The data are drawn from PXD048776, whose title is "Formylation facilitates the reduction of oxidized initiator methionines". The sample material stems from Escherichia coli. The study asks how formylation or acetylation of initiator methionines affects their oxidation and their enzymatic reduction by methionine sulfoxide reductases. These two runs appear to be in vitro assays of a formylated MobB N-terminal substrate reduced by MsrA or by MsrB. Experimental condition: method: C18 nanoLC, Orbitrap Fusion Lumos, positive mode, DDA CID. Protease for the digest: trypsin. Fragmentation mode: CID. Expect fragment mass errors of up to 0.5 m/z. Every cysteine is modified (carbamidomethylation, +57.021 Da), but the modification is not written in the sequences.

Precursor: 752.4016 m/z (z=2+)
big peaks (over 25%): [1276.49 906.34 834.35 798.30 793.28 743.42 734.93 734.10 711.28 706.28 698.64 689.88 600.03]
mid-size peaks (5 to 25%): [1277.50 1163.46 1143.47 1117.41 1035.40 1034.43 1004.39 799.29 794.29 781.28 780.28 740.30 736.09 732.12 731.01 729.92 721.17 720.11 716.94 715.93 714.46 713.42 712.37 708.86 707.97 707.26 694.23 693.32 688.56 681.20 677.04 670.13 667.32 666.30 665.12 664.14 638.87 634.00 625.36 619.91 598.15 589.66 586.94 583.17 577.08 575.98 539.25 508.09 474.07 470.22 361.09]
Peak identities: 361.09 (y2); 470.22 (b4); 508.09 (y3); 598.15 (b5); 638.87 (y10²⁺); 693.32 (b6-H2O); 706.28 (y5); 707.26 (y5+i); 711.28 (b6); 712.37 (b6+i); 743.42 (precursor-H2O²⁺); 780.28 (b7-H2O); 793.28 (y6); 794.29 (y6+i); 798.30 (b7); 799.29 (b7+i); 906.34 (y7); 1034.43 (y8); 1035.40 (y8+i); 1143.47 (b10); 1163.46 (y9); 1276.49 (y10); 1277.50 (y10+i)
Potential peptides:
#1 VQIEQLSPTFWR, 0.99
Theoretical neutral mass: 1502.7882 Da
Error: +0.3 ppm
Intensity explained: 49%
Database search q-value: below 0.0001
Protein's organism: Escherichia coli